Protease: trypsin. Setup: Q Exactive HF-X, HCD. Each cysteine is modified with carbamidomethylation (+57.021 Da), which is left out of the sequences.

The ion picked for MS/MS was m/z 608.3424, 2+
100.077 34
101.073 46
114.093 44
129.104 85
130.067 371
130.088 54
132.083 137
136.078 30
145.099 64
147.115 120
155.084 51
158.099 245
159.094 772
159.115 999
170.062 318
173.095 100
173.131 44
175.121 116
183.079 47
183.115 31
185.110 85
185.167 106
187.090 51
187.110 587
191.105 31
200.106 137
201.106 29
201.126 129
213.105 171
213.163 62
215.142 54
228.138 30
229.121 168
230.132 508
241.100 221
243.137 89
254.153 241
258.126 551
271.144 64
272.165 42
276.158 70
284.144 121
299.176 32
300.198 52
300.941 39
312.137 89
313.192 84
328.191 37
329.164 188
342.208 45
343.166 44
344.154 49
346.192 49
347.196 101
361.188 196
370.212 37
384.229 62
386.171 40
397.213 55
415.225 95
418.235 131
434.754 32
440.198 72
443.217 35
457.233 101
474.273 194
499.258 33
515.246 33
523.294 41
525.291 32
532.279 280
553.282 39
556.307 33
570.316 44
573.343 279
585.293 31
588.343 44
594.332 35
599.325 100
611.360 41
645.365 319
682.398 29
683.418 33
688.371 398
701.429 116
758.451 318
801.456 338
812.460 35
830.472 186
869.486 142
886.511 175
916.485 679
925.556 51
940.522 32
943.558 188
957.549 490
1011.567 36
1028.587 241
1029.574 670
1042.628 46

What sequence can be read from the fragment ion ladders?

The 2+ precursor ion, m/z 608.3424, has neutral mass 1214.670 Da.

Stepping through the y ions from the C-terminus, beginning from water plus a proton (19.018):
y1 175.121: +156.103 = R
y 361.188: +186.067 = maybe W, or A + D, or E + G; order not shown
y 474.273: +113.085 = L/I
y 573.343: +99.070 = V
y 688.371: +115.028 = D
y 801.456: +113.085 = L/I
y 916.485: +115.029 = D
y 1029.574: +113.089 = L/I
Going from the last y ion to the whole peptide (MH+): 186.10 = maybe S + V; order not shown

Stepping through the b ions from the N-terminus, beginning from a proton (1.007):
b2 187.110: +186.103 = maybe S + V; order not shown
b3 300.198: +113.088 = L/I
b4 415.225: +115.027 = D

Putting the steps together: (186.103 Da)LDLDVL(186.067 Da)R. This is not a full sequence. Read L as L or I.

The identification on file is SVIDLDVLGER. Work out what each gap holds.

The gap of 186.103 is SV, calculated 186.100.
The gap of 186.067 is GE, calculated 186.064.
The whole peptide comes to 1214.651 Da, against 1214.670 measured.

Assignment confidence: firm, 99%
Fragment assignments: 159.12 -> a_2, 175.12 -> y_1, 187.11 -> b_2, 300.20 -> b_3, 328.19 -> internal VID, 342.21 -> internal IDL, 361.19 -> y_3, 397.21 -> b_4-H2O, 415.23 -> b_4, 443.22 -> internal DLDV, 457.23 -> internal IDLD, 474.27 -> y_4, 573.34 -> y_5, 688.37 -> y_6, 801.46 -> y_7, 916.49 -> y_8, 1011.57 -> y_9-H2O, 1029.57 -> y_9